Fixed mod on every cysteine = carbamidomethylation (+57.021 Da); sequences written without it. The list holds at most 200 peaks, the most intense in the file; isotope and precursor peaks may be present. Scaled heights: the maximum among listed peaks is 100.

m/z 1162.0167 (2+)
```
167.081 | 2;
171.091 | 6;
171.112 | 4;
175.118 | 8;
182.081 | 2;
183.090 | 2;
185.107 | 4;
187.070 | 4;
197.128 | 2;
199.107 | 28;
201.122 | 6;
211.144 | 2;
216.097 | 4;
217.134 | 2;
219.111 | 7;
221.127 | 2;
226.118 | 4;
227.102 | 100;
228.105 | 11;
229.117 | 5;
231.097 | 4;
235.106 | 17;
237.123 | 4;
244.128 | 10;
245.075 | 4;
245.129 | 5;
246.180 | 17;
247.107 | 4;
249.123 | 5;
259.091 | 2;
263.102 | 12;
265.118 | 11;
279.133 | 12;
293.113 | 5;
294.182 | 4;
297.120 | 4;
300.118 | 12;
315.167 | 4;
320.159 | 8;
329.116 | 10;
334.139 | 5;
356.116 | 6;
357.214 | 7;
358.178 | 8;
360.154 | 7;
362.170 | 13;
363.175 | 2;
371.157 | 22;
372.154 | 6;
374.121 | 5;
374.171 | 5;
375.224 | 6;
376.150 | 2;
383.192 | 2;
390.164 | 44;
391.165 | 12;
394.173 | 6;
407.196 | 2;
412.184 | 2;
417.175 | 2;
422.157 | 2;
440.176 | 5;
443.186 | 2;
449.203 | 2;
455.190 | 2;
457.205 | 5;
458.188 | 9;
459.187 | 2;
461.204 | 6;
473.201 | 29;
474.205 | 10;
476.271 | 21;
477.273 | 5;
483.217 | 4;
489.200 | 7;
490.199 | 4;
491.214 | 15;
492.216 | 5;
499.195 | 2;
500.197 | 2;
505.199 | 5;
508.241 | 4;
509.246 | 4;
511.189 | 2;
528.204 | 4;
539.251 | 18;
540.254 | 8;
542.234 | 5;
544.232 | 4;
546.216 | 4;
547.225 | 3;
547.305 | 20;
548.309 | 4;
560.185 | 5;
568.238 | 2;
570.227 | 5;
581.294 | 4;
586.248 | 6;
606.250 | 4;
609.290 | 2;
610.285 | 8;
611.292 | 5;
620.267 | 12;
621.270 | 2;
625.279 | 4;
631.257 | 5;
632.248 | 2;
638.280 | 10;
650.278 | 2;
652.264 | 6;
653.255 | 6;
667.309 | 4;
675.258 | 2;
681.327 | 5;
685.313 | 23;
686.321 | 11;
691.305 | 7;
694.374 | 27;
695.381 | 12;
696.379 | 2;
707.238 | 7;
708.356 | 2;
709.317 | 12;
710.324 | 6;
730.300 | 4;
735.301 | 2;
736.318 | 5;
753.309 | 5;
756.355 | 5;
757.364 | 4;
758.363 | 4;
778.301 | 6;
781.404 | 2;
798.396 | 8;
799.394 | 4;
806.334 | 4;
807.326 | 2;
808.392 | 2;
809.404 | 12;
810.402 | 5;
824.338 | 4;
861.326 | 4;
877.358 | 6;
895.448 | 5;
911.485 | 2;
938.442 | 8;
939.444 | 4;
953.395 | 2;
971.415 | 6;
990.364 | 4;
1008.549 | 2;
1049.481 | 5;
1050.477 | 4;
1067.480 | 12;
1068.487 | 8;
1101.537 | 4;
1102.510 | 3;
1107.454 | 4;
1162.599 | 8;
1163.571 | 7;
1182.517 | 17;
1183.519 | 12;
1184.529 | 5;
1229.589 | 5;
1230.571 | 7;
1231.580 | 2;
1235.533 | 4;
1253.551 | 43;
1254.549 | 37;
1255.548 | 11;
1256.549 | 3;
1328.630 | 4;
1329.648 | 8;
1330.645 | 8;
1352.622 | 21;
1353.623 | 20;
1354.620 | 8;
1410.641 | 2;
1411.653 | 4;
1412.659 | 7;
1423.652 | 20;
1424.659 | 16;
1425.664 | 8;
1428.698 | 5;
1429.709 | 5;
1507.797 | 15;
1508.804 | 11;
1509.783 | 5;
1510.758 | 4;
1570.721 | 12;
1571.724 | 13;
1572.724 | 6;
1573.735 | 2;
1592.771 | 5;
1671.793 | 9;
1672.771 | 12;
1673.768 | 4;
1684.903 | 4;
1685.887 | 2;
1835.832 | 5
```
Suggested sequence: DFPEYTFAVADEEDFATEVK
How sure: 0.99
PTMs: none
Calculated monoisotopic mass: 2322.0216 Da
Precursor mass error: -1.2 ppm
Intensity explained: 43%
Cleavages seen: 17 of 19
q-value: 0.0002
Measured neutral mass: 2322.019 Da
Labelled peaks: y2 (246.180), y3 (375.224), y4 (476.271), y5 (547.305), y6 (694.374), y7 (809.404), y8 (938.442), y9 (1067.480), y10 (1182.517), y11 (1253.551), y12 (1352.622), y13 (1423.652), y14 (1570.721), b2 (263.102), b3 (360.154), b4 (489.200), b5 (652.264), b6 (753.309), b8 (971.415), y3-18 (357.214), y9-18 (1049.481), y11-18 (1235.533), b6-18 (735.301), b8-18 (953.395), a2 (235.106), a4 (461.204), int. TFA (320.159), int. DFA (334.139), int. PEY-18 (372.154), int. DEE (374.121), int. FPE (374.171), int. PEY (390.164), int. YTF-18 (394.173), int. YTF (412.184), int. FATE (449.203), int. PEYT (491.214), int. PEYTF (638.280), int. PEYTFA (709.317), int. PEY 13C (391.165), y4 13C (477.273), b4 13C (490.199), int. PEYT 13C (492.216), y5 13C (548.309), y6 13C (695.381), y6 13C2 (696.379), int. PEYTFA 13C (710.324), y7 13C (810.402), y8 13C (939.444), y9-18 13C (1050.477), y9 13C (1068.487), y10 13C (1183.519), y10 13C2 (1184.529), y11 13C (1254.549), y11 13C2 (1255.548), y11 13C3 (1256.549), y12 13C (1353.623), y12 13C2 (1354.620), y13 13C (1424.659), y13 13C2 (1425.664), y14 13C (1571.724), y14 13C2 (1572.724), y14 13C3 (1573.735)

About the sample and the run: Sample source (organism): Sus scrofa domesticus. Proteins were digested with trypsin. For these measurements the instrument was Q Exactive and fragmentation was done by HCD.